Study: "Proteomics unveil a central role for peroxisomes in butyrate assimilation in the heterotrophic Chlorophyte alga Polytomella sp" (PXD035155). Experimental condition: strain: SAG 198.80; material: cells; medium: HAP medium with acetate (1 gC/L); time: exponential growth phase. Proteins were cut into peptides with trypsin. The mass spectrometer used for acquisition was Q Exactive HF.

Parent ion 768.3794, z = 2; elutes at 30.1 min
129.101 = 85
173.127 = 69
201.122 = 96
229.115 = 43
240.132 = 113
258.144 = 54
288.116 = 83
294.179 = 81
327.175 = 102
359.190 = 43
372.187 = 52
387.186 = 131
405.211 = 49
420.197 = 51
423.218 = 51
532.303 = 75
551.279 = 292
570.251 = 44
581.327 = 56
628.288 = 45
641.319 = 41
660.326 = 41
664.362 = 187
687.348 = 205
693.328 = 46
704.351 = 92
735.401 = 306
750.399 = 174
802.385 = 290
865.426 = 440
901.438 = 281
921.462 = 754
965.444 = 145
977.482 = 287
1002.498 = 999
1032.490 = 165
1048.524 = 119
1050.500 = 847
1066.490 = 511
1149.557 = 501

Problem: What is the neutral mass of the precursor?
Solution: 1534.744 Da; that is (m/z − 1.00728) times 2.

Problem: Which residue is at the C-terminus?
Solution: Lysine, symbol K.

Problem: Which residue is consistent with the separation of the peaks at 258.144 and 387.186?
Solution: The gap is 129.042, which matches glutamate (E), residue mass 129.043.

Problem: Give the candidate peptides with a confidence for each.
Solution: VSAEVEGEALGAEFK - secure, 99%

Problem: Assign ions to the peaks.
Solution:
129.101	y(1)-18
201.122	internal EV-28
229.115	internal EV
240.132	b(3)-18
258.144	b(3)
288.116	internal SAE
294.179	y(2)
359.190	a(4)
387.186	b(4)
405.211	y(3)-18
423.218	y(3)
551.279	y(5)
664.362	y(6)
735.401	y(7)
921.462	y(9)
1032.490	y(10)-18
1050.500	y(10)
1149.557	y(11)

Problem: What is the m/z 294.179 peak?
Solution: m/z 294.179: y(2), the last 2 residues (FK), charge 1+.

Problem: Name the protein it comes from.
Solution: 40S ribosomal protein S6 (PPAR00522_LOCUS1364, A0A7S0UK36, Polytomella parva), residues 32 to 46.